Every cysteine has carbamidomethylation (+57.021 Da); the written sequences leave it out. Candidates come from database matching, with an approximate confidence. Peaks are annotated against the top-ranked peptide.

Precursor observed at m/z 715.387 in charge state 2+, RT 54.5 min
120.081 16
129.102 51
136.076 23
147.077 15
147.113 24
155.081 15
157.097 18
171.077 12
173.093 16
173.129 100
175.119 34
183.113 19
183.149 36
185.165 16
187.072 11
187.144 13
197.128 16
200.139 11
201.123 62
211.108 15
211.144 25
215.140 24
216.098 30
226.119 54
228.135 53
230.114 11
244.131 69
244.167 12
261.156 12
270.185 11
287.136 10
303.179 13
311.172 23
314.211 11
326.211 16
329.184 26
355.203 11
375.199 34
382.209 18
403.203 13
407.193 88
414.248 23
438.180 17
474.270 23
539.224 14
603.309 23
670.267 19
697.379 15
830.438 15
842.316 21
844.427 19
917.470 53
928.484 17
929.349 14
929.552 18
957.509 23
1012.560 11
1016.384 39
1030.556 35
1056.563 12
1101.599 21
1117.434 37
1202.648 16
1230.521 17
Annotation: 147.113 y1 | 261.156 y2 | 375.199 y3 | 474.270 y4 | 603.309 y5 | 830.438 y7 | 917.470 y8 | 1030.556 y9 | 1101.599 y10 | 1202.648 y11 | 228.135 b2 | 329.184 b3 | 129.102 y1-H2O | 244.131 y2-NH3 | 211.108 b2-NH3 | 311.172 b3-H2O | 382.209 b4-H2O | 200.139 a2 | 287.136 internal NTA
Candidate: LNTALSNLEVNNK
How sure: 99%
Lower-ranked matches: none
Modified residues: none | Formula: C60H104N18O22 | Matched intensity: 34% | Bond coverage: 10 of 12 | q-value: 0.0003 | Precursor neutral mass: 1428.759 Da
Likely also present: SILTSSGDMTCMK, 2+, precursor 715.82. Ions: 201.123 b2 | 842.316 y7 | 929.349 y8 | 1016.384 y9 | 1117.434 y10 | 1230.521 y11

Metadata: The biological source of the sample is Sporothrix sp. Proteolysis was carried out with trypsin. The instrument was Orbitrap Exploris 480, and the fragmentation method was HCD.